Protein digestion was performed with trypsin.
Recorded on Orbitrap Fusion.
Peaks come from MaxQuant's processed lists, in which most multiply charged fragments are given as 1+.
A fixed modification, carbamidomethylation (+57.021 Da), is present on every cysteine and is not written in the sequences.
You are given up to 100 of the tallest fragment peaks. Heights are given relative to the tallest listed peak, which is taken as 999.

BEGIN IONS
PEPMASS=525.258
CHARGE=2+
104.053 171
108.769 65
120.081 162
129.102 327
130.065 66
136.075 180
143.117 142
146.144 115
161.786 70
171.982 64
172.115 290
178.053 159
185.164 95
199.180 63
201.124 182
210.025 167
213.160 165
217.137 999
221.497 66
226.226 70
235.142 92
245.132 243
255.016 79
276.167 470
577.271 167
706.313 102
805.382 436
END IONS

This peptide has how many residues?
The peptide is 8 residues long.

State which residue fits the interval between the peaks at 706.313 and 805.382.
They sit 99.069 apart, and that matches valine (V) (residue mass 99.068).

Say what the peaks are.
a2 217.137; y2 276.167; y6 805.382; b2 245.132; Imm-M 104.053; y4 577.271; int IV 213.160; y5 706.313; int IV-CO 185.164

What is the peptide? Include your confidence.
MIVEWDTR [confident, 99%]

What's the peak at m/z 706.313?
The peak at m/z 706.313 is the ion y5, which here means the last 5 residues (EWDTR), charge 1+.

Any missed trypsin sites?
None present.

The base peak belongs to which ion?
Assignment for m/z 217.137: a2, i.e. the first 2 residues (MI), charge 1+, minus CO.